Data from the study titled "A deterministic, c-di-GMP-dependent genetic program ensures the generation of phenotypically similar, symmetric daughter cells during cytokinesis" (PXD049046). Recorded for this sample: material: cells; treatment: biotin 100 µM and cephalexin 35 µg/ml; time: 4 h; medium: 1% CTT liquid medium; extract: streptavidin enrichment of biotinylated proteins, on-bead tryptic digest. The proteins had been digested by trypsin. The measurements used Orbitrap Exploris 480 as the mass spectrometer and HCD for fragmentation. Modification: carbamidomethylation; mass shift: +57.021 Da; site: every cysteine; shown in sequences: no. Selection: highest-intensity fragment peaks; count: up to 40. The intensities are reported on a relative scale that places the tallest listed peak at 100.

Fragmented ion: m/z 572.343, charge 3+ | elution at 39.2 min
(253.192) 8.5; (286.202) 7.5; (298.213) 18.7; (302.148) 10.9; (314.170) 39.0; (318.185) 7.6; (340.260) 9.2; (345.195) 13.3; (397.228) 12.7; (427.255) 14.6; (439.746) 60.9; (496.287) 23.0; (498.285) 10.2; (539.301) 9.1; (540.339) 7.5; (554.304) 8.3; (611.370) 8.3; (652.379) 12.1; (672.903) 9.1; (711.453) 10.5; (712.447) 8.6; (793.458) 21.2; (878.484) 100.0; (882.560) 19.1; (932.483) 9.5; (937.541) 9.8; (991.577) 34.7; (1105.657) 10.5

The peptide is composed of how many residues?
16 residues.

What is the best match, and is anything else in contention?
LALEALILPELGHAVR (confident, 99%)

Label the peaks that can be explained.
b3+	298.213
int. ALE	314.170
y6-NH3++	318.185
int. LIL	340.260
b4+	427.255
y8++	439.746
y9++	496.287
b5+	498.285
y5+	539.301
b6+	611.370
y6+	652.379
y8+	878.484
y9+	991.577

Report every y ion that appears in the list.
y5, y6, y8 and y9.